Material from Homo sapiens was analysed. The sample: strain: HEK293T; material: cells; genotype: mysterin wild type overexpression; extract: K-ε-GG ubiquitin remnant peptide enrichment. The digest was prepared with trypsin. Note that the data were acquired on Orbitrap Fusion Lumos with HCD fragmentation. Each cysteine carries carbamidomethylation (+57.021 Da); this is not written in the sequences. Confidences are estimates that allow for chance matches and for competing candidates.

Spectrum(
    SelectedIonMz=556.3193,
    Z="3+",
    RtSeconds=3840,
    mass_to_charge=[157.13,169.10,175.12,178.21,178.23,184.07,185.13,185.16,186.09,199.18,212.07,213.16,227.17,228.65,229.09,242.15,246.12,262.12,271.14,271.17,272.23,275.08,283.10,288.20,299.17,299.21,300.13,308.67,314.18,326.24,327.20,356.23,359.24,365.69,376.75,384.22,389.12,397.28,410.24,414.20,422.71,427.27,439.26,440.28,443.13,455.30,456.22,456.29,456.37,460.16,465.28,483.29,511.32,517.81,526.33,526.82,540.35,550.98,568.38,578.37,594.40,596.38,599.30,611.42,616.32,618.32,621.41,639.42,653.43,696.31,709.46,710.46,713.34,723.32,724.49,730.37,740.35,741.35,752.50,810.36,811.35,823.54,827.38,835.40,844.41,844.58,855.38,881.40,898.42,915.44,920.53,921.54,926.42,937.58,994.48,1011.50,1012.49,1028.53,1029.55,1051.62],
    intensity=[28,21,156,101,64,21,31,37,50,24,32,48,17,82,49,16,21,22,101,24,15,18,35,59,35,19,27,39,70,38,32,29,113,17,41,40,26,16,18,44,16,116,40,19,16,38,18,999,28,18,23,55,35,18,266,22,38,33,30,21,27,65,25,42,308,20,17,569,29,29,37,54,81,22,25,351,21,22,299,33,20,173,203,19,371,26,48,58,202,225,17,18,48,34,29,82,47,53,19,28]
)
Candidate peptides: {"AK[GG]LVILANNCPALR": 0.99}
Mods: a diglycine remnant of ubiquitin on K2 | Monoisotopic mass: 1665.9348 Da | Matched intensity: 77% | Bond coverage: 12 of 13 | Measured neutral mass: 1665.936 Da | Stretches of unproven order: A1-K2
Matched peaks: 157.13 LA-CO internal, 169.10 PA internal, 175.12 y(1), 185.13 LA internal, 185.16 LV-CO internal, 186.09 AN internal, 199.18 IL-CO internal, 213.16 LV internal, 227.17 IL internal, 228.65 y(4)^2+, 229.09 NN internal, 275.08 NC internal, 288.20 y(2), 299.17 LAN internal, 300.13 ANN internal, 308.67 y(5)^2+, 314.18 b(2), 326.24 LVI internal, 356.23 K[GG]L internal, 359.24 y(3), 365.69 y(6)^2+, 376.75 b(6)^2+, 389.12 NNC internal, 414.20 y(7)-NH3^2+, 422.71 y(7)^2+, 427.27 b(3), 439.26 y(4)-NH3, 455.30 K[GG]LV internal, 456.29 y(4), 460.16 ANNC internal, 517.81 b(9)-NH3^2+, 526.33 b(4), 568.38 K[GG]LVI internal, 599.30 y(5)-NH3, 616.32 y(5), 621.41 b(5)-H2O, 639.42 b(5), 713.34 y(6)-NH3, 730.37 y(6), 752.50 b(6), 823.54 b(7), 827.38 y(7)-NH3, 844.41 y(7), 898.42 y(8)-NH3, 915.44 y(8), 937.58 b(8), 1011.50 y(9)-NH3, 1028.53 y(9), 1051.62 b(9)